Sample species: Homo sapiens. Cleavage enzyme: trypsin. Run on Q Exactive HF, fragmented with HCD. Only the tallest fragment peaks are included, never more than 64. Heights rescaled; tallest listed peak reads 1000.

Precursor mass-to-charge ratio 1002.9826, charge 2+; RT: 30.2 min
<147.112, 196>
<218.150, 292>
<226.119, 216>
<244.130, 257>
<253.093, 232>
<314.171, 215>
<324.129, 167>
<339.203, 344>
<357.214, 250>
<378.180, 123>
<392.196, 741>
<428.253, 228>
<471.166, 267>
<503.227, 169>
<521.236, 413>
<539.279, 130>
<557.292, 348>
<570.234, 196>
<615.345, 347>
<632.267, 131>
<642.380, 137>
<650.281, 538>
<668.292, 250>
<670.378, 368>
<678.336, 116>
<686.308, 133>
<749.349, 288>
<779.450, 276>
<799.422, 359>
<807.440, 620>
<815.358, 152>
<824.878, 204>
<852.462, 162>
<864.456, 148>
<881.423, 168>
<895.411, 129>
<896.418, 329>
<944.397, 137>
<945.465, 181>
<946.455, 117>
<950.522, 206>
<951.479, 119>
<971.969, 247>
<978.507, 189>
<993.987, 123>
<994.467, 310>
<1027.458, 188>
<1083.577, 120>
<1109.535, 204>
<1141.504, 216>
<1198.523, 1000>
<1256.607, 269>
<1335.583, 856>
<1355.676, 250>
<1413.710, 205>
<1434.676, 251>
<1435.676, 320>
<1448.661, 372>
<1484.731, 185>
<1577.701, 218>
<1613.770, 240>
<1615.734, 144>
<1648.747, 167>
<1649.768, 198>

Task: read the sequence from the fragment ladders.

Precursor record: m/z 1002.9826 | charge 2+ | neutral mass 2003.951 Da.

The y ladder begins at 19.018 (water plus a proton) and is read from the C-terminus:
y1 147.112: +128.094 = K
y2 218.150: +71.038 = A
y(n) 392.196: +174.046 = a gap consistent with S + S
y(n) 521.236: +129.040 = E
y(n) 650.281: +129.045 = E
y(n) 749.349: +99.068 = V
y(n) 896.418: +147.069 = F
y(n) 1027.458: +131.040 = M
y(n) 1141.504: +114.046 = N
y(n) 1198.523: +57.019 = G
y(n) 1335.583: +137.060 = H
y(n) 1448.661: +113.078 = L/I
y(n) 1577.701: +129.040 = E
y(n) 1648.747: +71.046 = A
From: last y ion; to: whole peptide (MH+); difference: 356.21 = a stretch that the mass alone does not identify

Starting from a proton (1.007), the b series reads from the N-terminus:
b2 244.130: +243.123 = a gap (could be D + K, or R + S, in either order)
b3 357.214: +113.084 = L/I
b4 428.253: +71.039 = A
b5 557.292: +129.039 = E
b6 670.378: +113.086 = L/I
b7 807.440: +137.062 = H
b8 864.456: +57.016 = G
b9 978.507: +114.051 = N
b10 1109.535: +131.028 = M
b11 1256.607: +147.072 = F
b12 1355.676: +99.069 = V
b13 1484.731: +129.055 = E
b14 1613.770: +129.039 = E
Mass difference, last b ion to MH+ minus H2O: 373.18 = a stretch that the mass alone does not identify

Partial sequence: <gap 243.123>LAELHGNMFVEE<gap 174.046>AK. Leu and Ile weigh the same, so both are written L.

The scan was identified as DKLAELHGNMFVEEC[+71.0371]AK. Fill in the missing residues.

DK accounts for the 243.123 gap (calc. 243.122).
C[+71.0371] accounts for the 174.046 gap (calc. 174.046).
Peptide mass: 2003.944 Da (calculated).

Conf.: 0.90
Fragment assignments: y1 at 147.112 | y2 at 218.150 | b2-H2O at 226.119 | b2 at 244.130 | int(LAE) at 314.171 | b3-H2O at 339.203 | b3 at 357.214 | y3 at 392.196 | b4 at 428.253 | y4-H2O at 503.227 | y4 at 521.236 | b5-H2O at 539.279 | b5 at 557.292 | y5-H2O at 632.267 | a6 at 642.380 | y5 at 650.281 | y11++ at 668.292 | b6 at 670.378 | b12++ at 678.336 | y6 at 749.349 | b7 at 807.440 | y14++ at 824.878 | b8 at 864.456 | y15++ at 881.423 | y7 at 896.418 | y16++ at 945.465 | b9 at 978.507 | p-NH3++ at 994.467 | y8 at 1027.458 | b10 at 1109.535 | y9 at 1141.504 | y10 at 1198.523 | b11 at 1256.607 | y11 at 1335.583 | b12 at 1355.676 | y12 at 1448.661 | b13 at 1484.731 | y13 at 1577.701 | b14 at 1613.770 | y14 at 1648.747